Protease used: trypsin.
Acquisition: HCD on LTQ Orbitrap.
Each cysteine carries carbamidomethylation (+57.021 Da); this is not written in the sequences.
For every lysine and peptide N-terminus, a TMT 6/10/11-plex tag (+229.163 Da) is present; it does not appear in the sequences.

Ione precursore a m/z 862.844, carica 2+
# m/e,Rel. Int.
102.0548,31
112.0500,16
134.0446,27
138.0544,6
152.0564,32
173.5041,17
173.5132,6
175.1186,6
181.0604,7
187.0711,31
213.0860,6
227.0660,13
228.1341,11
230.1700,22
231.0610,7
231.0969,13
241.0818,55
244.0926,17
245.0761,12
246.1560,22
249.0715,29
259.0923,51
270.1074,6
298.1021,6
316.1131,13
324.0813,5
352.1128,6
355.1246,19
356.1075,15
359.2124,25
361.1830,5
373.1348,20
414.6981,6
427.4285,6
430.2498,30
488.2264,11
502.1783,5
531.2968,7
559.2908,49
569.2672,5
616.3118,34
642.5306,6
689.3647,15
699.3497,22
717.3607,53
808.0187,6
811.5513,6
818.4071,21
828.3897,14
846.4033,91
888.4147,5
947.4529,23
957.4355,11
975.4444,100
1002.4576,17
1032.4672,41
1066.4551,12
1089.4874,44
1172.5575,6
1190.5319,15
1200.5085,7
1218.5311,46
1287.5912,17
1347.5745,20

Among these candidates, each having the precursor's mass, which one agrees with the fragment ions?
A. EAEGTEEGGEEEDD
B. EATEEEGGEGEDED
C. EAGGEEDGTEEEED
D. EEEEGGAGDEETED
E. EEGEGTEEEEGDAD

EAEGTEEGGEEEDD, labeled A.

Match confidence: high, 99%
Peak identities: y1 +D at 134.04; y2 +D at 249.07; b1 +E at 359.21; b2 +A at 430.25; b3 +E at 559.29; b4 +G at 616.31; b5 +T at 717.36; b6 +E at 846.40; b7 +E at 975.44; b8 +G at 1032.47; b9 +G at 1089.49; b10 +E at 1218.53; b11 +E at 1347.57; y2-18 at 231.06; b5-18 at 699.35; b6-18 at 828.39; b7-18 at 957.44; a3 at 531.30; a5 at 689.36; a6 at 818.41; a7 at 947.45; a10 at 1190.53; int(EG) at 187.07; int(TE-18) at 213.09; int(ED-18) at 227.07; int(TE) at 231.10; int(EE-18) at 241.08; int(EGG) at 244.09; int(ED) at 245.08; int(EE) at 259.09; int(EEG-18) at 298.10; int(EEG) at 316.11; int(EEGG) at 373.13; immonium E at 102.05; whole tag at 230.17